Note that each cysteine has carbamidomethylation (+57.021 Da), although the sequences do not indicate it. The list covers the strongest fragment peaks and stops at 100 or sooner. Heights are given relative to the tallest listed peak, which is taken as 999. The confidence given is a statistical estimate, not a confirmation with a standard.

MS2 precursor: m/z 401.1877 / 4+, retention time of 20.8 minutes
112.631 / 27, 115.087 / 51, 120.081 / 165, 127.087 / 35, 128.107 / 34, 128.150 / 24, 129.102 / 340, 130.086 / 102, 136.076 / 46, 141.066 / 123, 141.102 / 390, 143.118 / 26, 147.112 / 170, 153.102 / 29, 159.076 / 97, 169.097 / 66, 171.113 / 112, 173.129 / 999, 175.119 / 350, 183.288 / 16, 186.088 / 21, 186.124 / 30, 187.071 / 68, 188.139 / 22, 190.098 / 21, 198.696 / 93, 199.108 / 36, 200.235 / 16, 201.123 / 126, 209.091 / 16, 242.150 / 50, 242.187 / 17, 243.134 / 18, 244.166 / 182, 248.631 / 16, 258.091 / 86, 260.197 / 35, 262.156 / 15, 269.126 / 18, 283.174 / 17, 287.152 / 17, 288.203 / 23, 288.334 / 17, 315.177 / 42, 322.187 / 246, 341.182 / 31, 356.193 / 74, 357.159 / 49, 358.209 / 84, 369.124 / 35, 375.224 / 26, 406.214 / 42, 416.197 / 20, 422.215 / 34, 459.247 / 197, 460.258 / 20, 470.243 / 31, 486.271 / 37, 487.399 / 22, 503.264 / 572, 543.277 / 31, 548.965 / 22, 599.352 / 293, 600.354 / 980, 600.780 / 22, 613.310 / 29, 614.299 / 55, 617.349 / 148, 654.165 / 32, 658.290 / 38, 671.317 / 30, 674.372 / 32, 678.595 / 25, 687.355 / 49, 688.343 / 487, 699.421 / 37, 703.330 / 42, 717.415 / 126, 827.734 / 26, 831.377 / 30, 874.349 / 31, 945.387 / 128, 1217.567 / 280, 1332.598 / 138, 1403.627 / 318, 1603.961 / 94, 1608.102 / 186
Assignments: 175.119 = y(1); 322.187 = y(2); 459.247 = y(3); 831.377 = y(6); 416.197 = y(6)++; 1217.567 = y(9); 1332.598 = y(10); 1403.627 = y(11); 199.108 = b(2); 600.780 = y(9)-NH3++; 658.290 = y(10)-NH3++; 171.113 = a(2); 242.150 = a(3); 120.081 = imm. F
Top hit: TPADTERENEHFR (prob. 99%)
Chemical formula: C66H100N22O25 | Calculated monoisotopic mass: 1600.7230 Da | Error: -0.8 ppm | Intensity explained: 21% | Backbone bonds with an ion: 7 of 12 | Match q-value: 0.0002 | Order not fixed by the main ion series: T1-P2, T5-R7, E8-E10

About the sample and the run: Sample source (organism): Schistosoma mansoni. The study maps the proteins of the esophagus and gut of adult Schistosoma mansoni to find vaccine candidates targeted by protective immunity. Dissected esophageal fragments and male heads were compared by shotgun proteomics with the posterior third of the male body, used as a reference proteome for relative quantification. Experimental condition: material: esophageal fragment; time: adult, 45 days after mouse infection. Protease for the digest: trypsin.